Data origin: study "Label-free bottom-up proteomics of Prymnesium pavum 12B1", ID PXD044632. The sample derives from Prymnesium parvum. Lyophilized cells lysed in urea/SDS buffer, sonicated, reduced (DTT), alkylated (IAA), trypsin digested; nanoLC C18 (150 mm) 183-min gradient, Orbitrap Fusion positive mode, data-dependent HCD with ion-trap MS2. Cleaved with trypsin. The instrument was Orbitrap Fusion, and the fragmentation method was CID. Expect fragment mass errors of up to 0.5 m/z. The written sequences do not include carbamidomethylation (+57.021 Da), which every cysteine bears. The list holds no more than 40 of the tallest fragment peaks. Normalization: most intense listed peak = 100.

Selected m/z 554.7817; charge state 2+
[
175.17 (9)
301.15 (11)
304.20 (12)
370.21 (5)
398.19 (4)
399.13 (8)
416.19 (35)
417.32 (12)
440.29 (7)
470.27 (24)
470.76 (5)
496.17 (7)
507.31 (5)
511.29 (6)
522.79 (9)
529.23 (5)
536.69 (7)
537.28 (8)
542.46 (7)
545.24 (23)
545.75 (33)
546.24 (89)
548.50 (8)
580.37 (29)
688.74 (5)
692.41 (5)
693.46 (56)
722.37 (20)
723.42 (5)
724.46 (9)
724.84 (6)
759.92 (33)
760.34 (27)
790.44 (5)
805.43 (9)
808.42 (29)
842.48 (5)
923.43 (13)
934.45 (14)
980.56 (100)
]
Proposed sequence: KGDDLYIER (high, 99%)
Chemical formula: C48H77N13O17
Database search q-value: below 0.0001
Protein match: J domain-containing protein (AB1Y20_005805, A0AB34J317)
Neutral mass: 1107.549 Da
Assignments:
* 175.17 = y1
* 301.15 = b3
* 304.20 = y2
* 398.19 = b4-H2O
* 399.13 = b4-NH3
* 416.19 = b4
* 417.32 = y3
* 511.29 = b5-H2O
* 529.23 = b5
* 546.24 = precursor-H2O²⁺
* 580.37 = y4
* 692.41 = b6
* 693.46 = y5
* 790.44 = y6-H2O
* 805.43 = b7
* 808.42 = y6
* 923.43 = y7
* 934.45 = b8
* 980.56 = y8